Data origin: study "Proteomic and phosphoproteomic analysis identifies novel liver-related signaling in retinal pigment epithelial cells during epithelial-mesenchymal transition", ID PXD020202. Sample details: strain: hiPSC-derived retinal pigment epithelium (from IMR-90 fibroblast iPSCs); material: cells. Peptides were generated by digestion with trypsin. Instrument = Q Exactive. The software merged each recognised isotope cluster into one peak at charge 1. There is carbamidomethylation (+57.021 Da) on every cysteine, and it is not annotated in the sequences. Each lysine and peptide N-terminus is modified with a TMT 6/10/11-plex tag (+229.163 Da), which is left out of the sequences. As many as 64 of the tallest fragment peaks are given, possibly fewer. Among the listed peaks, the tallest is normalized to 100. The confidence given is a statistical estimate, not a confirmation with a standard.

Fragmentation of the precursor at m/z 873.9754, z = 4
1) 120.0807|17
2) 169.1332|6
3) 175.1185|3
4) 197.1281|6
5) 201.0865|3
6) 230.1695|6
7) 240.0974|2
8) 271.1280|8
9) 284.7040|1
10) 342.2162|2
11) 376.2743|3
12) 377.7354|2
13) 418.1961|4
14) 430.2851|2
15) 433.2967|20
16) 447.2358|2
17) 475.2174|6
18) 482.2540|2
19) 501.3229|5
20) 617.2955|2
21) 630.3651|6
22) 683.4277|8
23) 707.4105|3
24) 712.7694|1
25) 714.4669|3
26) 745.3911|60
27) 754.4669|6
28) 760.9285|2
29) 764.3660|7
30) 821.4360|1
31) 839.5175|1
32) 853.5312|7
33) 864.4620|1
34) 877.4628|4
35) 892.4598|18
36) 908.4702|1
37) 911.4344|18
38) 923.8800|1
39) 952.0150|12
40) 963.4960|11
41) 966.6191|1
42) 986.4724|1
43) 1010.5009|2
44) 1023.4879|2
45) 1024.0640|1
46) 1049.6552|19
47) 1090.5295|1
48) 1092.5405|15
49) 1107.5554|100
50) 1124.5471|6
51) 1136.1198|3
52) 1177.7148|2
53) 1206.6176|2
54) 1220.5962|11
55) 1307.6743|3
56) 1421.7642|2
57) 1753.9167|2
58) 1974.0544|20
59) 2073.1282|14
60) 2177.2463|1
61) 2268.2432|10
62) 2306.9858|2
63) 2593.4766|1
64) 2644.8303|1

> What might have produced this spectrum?
SLAEDFAEQPIKDAVITVPVFFNQAER
Assignment confidence: very high

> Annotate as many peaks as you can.
imm(F) at 120.0807 | internal VP-CO at 169.1332 | y(1) at 175.1185 | internal VP at 197.1281 | internal AE at 201.0865 | intact tag at 230.1695 | b(2) at 430.2851 | b(3) at 501.3229 | y(5) at 617.2955 | b(4) at 630.3651 | internal PIKD at 683.4277 | b(5) at 745.3911 | internal PIKDA at 754.4669 | y(6) at 764.3660 | internal PIKDAV at 853.5312 | a(6) at 864.4620 | b(6) at 892.4598 | y(7) at 911.4344 | b(13)(2+) at 952.0150 | b(7) at 963.4960 | y(8) at 1010.5009 | y(9)-NH3 at 1090.5295 | b(8) at 1092.5405 | y(9) at 1107.5554 | y(10) at 1206.6176 | b(9) at 1220.5962 | y(11) at 1307.6743 | b(14) at 1974.0544 | b(15) at 2073.1282